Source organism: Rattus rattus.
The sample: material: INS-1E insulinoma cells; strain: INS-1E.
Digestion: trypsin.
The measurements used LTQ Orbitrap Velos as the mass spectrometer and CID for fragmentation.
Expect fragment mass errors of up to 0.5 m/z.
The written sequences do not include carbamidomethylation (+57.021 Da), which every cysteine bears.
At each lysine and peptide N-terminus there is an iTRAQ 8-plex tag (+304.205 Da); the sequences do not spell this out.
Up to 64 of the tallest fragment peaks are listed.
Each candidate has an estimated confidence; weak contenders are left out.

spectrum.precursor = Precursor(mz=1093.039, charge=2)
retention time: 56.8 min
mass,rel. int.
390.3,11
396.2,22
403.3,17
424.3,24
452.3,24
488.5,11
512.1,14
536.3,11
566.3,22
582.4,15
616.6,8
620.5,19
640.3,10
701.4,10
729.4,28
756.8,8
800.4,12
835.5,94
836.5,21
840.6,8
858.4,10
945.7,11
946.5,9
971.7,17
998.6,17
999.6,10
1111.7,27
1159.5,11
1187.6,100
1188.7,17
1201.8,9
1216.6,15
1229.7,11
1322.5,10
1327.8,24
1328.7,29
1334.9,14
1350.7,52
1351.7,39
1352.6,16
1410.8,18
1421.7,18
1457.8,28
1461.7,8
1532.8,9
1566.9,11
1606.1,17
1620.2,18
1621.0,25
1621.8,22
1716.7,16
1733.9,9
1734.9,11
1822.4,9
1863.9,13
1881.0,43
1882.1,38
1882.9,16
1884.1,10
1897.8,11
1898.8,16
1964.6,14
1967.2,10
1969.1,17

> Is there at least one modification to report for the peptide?
Nope.

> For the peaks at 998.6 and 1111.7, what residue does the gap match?
Gap of 113.1 observed, consistent with residue mass 113.1 for leucine or isoleucine (L/I).

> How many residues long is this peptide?
15 residues.

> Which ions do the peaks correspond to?
403.3 is y3+ | 835.5 is y7+ | 998.6 is y8+ | 1111.7 is y9+ | 1327.8 is y11+ | 1733.9 is y14+ | 452.3 is b1+ | 566.3 is b2+ | 729.4 is b3+ | 858.4 is b4+ | 1187.6 is b7+ | 1350.7 is b8+ | 1897.8 is b13+ | 840.6 is b4-H2O+ | 1881.0 is b13-NH3+ | 424.3 is a1+ | 701.4 is a3+ | 836.5 is y7+ iso1 | 999.6 is y8+ iso1 | 1188.7 is b7+ iso1 | 1351.7 is b8+ iso1 | 1734.9 is y14+ iso1 | 1882.1 is b13-NH3+ iso1 | 1898.8 is b13+ iso1

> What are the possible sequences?
FNYESELYPTFSDIR [0.99]

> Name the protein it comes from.
Serine/threonine-protein kinase RIO2 (Riok2, A6KB61, Rattus norvegicus), residues 277 to 291.

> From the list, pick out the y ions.
y3, y7, y8, y9, y11 and y14.

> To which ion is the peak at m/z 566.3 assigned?
m/z 566.3 = b2+; the first 2 residues (FN), charge 1+.

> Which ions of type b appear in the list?
b1, b2, b3, b4, b7, b8 and b13.